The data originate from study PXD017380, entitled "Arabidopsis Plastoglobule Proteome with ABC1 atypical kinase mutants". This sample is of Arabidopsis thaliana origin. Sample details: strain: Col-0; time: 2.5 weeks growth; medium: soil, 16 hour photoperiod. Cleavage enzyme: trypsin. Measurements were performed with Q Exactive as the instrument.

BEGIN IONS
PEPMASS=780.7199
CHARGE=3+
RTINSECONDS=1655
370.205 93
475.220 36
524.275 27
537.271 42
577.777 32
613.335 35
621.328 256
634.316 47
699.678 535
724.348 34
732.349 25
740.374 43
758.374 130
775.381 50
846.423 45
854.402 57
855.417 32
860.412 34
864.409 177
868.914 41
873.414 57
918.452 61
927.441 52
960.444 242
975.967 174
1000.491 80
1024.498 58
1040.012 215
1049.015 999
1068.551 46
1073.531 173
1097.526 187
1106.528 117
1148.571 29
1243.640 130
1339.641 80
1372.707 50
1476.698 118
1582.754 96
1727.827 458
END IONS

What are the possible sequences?
KDPGSKPEEEGLLSDHPYVDK
Certainty: 99%

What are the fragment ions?
- 475.22: PYVD internal
- 524.28: y4
- 537.27: y9++
- 577.78: b11++
- 613.34: b6
- 621.33: y5
- 634.32: b12++
- 699.68: y19+++
- 740.37: y6-H2O
- 855.42: y7-H2O
- 860.41: b16++
- 864.41: y15++
- 873.41: y7
- 960.44: y8
- 1000.49: y18++
- 1040.01: b19++
- 1049.02: y19++
- 1073.53: y9
- 1097.53: b10
- 1106.53: y20++
- 1243.64: y11
- 1582.75: b15
- 1727.83: y15